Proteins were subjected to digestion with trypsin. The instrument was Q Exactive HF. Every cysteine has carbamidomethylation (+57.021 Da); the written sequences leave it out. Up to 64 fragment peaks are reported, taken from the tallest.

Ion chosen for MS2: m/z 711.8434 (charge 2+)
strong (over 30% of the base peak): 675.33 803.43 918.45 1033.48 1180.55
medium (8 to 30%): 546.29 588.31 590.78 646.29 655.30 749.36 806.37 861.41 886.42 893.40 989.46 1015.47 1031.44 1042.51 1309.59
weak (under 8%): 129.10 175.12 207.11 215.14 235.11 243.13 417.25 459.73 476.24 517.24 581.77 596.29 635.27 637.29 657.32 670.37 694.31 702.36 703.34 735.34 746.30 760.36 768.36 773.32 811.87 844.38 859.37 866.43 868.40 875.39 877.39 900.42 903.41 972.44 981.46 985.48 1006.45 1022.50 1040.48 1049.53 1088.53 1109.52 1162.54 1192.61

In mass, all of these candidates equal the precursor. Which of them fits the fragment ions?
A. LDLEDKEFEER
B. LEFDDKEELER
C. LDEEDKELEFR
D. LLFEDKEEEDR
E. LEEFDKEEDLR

B
The b and y ion matches total 3 for A, 16 for B, 5 for C, 3 for D and 6 for E.

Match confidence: secure
Fragment annotation: 175.12 y1, 417.25 y3, 546.29 y4, 675.33 y5, 803.43 y6, 918.45 y7, 459.73 y7^2, 1033.48 y8, 517.24 y8^2, 1180.55 y9, 590.78 y9^2, 1309.59 y10, 655.30 y10^2, 243.13 b2, 877.39 b7, 1006.45 b8, 657.32 y5-18, 1015.47 y8-18, 1162.54 y9-18, 581.77 y9-18^2, 646.29 y10-18^2, 215.14 a2
Likely also present: SFLVSSDM[Oxidation]AHGVHPNYAER/3 at m/z 711.67, with 235.11 b2, 749.36 y6, 886.42 y7, 985.48 y8, 1042.51 y9